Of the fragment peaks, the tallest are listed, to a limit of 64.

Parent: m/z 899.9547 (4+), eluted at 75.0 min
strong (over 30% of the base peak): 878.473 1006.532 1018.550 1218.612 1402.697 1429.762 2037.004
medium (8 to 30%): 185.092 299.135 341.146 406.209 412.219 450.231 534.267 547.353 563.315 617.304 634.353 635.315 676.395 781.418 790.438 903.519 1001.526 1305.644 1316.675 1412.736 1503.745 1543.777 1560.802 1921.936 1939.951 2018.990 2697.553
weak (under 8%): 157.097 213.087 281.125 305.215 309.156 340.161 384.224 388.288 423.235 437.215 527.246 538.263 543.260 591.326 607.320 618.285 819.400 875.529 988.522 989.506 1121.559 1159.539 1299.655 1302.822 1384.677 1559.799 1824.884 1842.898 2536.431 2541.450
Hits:
#1 NK[+304.2071]ENLDPSNLMPPPNQTPSPDQPFALSTSR - firm
PTMs: a TMTpro tag on K2
Chemical formula: C149[13C]7H247N41[15N]2O52S
Precursor error: -0.1 ppm
Matched intensity: 89%
Bond coverage: 21 of 29
Source protein: Holocytochrome c-type synthase (Hccs, D3ZL85)
Organism: Rattus norvegicus
Labelled peaks: 157.097 -> PS-CO internal | 185.092 -> PS internal | 213.087 -> DP internal | 281.125 -> PSN-H2O internal | 299.135 -> PSN internal | 305.215 -> intact tag | 309.156 -> PPN internal | 340.161 -> PNQ internal | 341.146 -> PDQ internal | 406.209 -> PPPN internal | 412.219 -> PSNL internal | 437.215 -> PPNQ internal | 450.231 -> y4+ | 534.267 -> PPPNQ internal | 538.263 -> PPNQT internal | 543.260 -> PSNLM internal | 547.353 -> b2+ | 563.315 -> y5+ | 634.353 -> y6+ | 635.315 -> PPPNQT internal | 676.395 -> b3+ | 781.418 -> y7+ | 790.438 -> b4+ | 875.529 -> a5+ | 878.473 -> y8+ | 903.519 -> b5+ | 988.522 -> y9-H2O+ | 989.506 -> y9-NH3+ | 1001.526 -> b6-NH3+ | 1006.532 -> y9+ | 1018.550 -> b6+ | 1121.559 -> y10+ | 1218.612 -> y11+ | 1299.655 -> b9-NH3+ | 1305.644 -> y12+ | 1316.675 -> b9+ | 1384.677 -> y13-H2O+ | 1402.697 -> y13+ | 1412.736 -> b10-NH3+ | 1429.762 -> b10+ | 1503.745 -> y14+ | 1543.777 -> b11-NH3+ | 1560.802 -> b11+ | 1824.884 -> y17-H2O+ | 1842.898 -> y17+ | 1921.936 -> y18-H2O+ | 1939.951 -> y18+ | 2018.990 -> y19-H2O+ | 2037.004 -> y19+

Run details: Sample source (organism): Rattus norvegicus. Digested with trypsin. MS used: Q Exactive HF.